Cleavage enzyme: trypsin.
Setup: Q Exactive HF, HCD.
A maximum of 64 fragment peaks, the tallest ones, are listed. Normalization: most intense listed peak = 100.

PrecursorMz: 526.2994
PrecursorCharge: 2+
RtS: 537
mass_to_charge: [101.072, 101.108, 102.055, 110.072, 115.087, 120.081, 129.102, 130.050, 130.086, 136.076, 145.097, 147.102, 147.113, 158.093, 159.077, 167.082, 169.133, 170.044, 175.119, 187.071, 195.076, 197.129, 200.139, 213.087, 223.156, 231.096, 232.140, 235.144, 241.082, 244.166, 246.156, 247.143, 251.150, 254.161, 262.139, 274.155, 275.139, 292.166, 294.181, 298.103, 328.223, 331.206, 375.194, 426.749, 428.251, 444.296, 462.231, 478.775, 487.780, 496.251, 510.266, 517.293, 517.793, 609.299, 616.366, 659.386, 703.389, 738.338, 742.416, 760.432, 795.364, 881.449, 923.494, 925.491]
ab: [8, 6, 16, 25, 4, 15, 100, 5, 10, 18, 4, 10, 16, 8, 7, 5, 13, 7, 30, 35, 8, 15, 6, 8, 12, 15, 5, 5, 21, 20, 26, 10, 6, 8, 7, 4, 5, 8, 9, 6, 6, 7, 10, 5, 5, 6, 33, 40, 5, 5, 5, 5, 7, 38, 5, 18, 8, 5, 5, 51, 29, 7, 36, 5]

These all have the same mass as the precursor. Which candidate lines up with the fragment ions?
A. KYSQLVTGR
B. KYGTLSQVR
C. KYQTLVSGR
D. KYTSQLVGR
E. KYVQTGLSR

The answer is D. Matching the b and y ions to the spectrum gives 5 for A, 4 for B, 5 for C, 8 for D and 4 for E.

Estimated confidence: 99%
Labelled peaks:
immonium Q	101.072
a1	101.108
immonium Y	136.076
y1-17	158.093
y1	175.119
y2	232.140
b2-18	274.155
b2-17	275.139
b2	292.166
y3	331.206
internal SQLV	428.251
y4	444.296
b4-18	462.231
prec-18^2+	517.293
y6	659.386
y7-18	742.416
y7	760.432
y8	923.494